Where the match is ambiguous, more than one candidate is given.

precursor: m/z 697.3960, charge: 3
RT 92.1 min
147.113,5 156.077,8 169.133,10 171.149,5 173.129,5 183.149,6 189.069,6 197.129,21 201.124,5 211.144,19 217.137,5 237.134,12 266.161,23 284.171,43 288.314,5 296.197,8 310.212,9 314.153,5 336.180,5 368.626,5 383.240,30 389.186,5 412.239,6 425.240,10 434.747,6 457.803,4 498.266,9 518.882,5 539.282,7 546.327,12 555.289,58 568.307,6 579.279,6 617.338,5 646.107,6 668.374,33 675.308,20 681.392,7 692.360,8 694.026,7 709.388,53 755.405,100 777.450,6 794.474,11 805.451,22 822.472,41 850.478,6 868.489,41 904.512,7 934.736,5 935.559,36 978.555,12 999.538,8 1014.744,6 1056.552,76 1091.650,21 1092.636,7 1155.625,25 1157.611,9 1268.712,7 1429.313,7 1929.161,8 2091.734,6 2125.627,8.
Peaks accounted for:
147.11 → y1
284.17 → y2
383.24 → y3
498.27 → y4
555.29 → y5
668.37 → y6
755.41 → y7
868.49 → y8
434.75 → y8++
999.54 → y9
1056.55 → y10
1155.63 → y11
1268.71 → y12
211.14 → b2
310.21 → b3
709.39 → b7
822.47 → b8
935.56 → b9
1091.65 → b11
266.16 → y2-H2O
850.48 → y8-H2O
692.36 → b7-NH3
805.45 → b8-NH3
183.15 → a2
681.39 → a7
794.47 → a8
169.13 → internal-PV-CO
173.13 → internal-LS-CO
189.07 → internal-GM
197.13 → internal-PV
201.12 → internal-LS
237.13 → internal-VH
296.20 → internal-PVV
389.19 → internal-GMLS
425.24 → internal-PVVE
539.28 → internal-PVVEN
Proposed peptide: IPVVENGLLVGMLSLGDVHK (prob. 0.98)
Mods: none | Elemental formula: C94H160N24O27S | Precursor mass error: +2.7 ppm | Explained intensity: 80% | Backbone bonds with an ion: 15 of 19 | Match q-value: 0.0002 | From protein: Signal transduction protein (THSYN_20600, A0A2K8UC73) | Location: 121-140 | Order not shown by the fragments: I1-P2, V4-G7

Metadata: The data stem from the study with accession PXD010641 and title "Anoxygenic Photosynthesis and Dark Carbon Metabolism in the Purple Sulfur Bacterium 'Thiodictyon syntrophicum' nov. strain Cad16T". The sample was obtained from Candidatus Thiodictyon syntrophicum str. Cad16. Sample conditions: strain: Cad16T; genome: GCA_002813775.1; material: cells from in situ dialysis bag culture; medium: autotrophic Pfennig's medium II; setting: Lake Cadagno chemocline, in situ. The sample was digested using trypsin. Instrument: Q Exactive (fragmentation by HCD).